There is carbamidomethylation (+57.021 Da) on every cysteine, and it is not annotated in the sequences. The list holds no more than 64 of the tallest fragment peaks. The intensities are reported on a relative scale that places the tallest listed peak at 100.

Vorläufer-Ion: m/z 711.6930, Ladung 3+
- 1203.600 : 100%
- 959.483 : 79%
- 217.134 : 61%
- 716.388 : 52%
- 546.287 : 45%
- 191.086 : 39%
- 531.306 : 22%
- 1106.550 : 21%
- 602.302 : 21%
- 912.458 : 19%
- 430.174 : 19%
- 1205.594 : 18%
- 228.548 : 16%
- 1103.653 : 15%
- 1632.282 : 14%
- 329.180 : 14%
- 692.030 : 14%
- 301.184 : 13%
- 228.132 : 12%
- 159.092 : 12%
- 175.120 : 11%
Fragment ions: 191.086 = a2, 228.132 = int VQ, 301.184 = y3, 329.180 = int TGAV, 430.174 = b5-H2O, 546.287 = y6, 602.302 = y13^2+, 716.388 = y8, 912.458 = b10-H2O, 959.483 = y11, 1106.550 = y12, 1203.600 = y13
Top hit: SMTGAVVGVQPFGGEGLSGTGPK
Reliability: highly likely
Modifications: none | Molecular formula: C92H149N25O31S | Monoisotopic mass: 2132.0572 Da | Precursor error: -0.0 ppm | Intensity explained: 70% | Bond coverage: 6 of 22 | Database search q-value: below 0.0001 | Protein: Bifunctional protein PutA (putA, A0A0H3C5Q1) | Protein positions: 975-997 | Residues whose order the peaks leave open: S1-Q10, G13-E15, G16-L17, S18-T20, G21-K23

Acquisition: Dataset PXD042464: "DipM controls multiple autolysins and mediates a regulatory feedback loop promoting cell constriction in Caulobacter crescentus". The sample is from Caulobacter vibrioides. Conditions of this sample: strain: NA1000 derivative; material: cells; extract: anti-FLAG co-immunoprecipitation after formaldehyde crosslinking. enzyme=trypsin. Fragmentation by HCD; spectra measured on Q Exactive Plus.